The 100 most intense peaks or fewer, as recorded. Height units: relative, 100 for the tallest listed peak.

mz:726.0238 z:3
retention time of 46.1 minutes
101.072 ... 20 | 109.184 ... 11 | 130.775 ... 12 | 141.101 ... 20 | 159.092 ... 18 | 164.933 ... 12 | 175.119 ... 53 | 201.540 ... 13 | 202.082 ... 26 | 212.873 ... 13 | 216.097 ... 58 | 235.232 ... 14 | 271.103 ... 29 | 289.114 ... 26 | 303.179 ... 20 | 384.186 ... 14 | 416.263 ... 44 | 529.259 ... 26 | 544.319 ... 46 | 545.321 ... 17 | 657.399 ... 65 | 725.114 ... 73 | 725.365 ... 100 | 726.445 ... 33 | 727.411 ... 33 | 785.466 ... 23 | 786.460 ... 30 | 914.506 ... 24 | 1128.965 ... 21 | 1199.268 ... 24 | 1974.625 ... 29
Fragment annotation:
mz,ion
175.12,y1 +R
303.18,y2 +Q
416.26,y3 +L
544.32,y4 +Q
657.40,y5 +L
785.47,y6 +Q
914.51,y7 +E
202.08,b2 +SN
289.11,b3 +S
271.10,b3-H2O
384.19,b4-H2O
216.10,internal SQ
101.07,immonium Q
545.32,y4 isotope
Candidate sequences: {"SNSLSQSQSQSQEQLQLQR": "near certain, 99%"}
Formula: C86H146N30O36
Calculated monoisotopic mass: 2175.0516 Da
Precursor error: -0.9 ppm
Species: Drosophila melanogaster

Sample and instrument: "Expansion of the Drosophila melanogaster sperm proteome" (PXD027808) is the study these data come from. Sample organism: Drosophila melanogaster. Sample details: strain: w1118; material: sperm from seminal vesicles; time: 7 days old; medium: cornmeal medium. Digestion: trypsin. The instrument in this experiment was Q Exactive.